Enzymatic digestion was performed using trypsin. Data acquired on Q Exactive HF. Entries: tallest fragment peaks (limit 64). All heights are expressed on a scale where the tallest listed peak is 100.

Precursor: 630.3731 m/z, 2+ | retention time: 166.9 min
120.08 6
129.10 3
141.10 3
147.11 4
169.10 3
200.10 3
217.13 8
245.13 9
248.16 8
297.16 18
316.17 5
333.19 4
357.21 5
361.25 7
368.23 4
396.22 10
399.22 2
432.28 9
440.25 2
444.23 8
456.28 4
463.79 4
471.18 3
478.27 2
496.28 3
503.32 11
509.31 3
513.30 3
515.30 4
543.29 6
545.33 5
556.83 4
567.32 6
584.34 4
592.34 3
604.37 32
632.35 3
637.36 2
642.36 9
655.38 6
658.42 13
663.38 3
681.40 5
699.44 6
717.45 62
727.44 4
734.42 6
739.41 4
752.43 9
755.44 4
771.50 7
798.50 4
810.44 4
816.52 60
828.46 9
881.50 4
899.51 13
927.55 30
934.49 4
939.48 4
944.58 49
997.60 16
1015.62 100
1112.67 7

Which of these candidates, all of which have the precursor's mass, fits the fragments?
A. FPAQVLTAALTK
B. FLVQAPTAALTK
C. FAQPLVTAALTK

It is A, FPAQVLTAALTK. The counts of b and y ions that match are 18 for A, 10 for B and 12 for C.

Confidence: firm, 99%
Explained peaks: 120.08 [immonium F], 129.10 [y1-H2O], 141.10 [int. PA-CO], 147.11 [y1], 169.10 [int. PA], 200.10 [int. AQ], 217.13 [a2], 245.13 [b2], 248.16 [y2], 297.16 [int. PAQ], 316.17 [b3], 357.21 [int. LTAA], 361.25 [y3], 396.22 [int. PAQV], 432.28 [y4], 444.23 [b4], 463.79 [y9-H2O++], 503.32 [y5], 509.31 [int. PAQVL], 515.30 [a5], 543.29 [b5], 556.83 [y11++], 604.37 [y6], 699.44 [y7-H2O], 717.45 [y7], 739.41 [b7-H2O], 816.52 [y8], 828.46 [b8], 899.51 [b9], 927.55 [y9-NH3], 944.58 [y9], 997.60 [y10-H2O], 1015.62 [y10], 1112.67 [y11]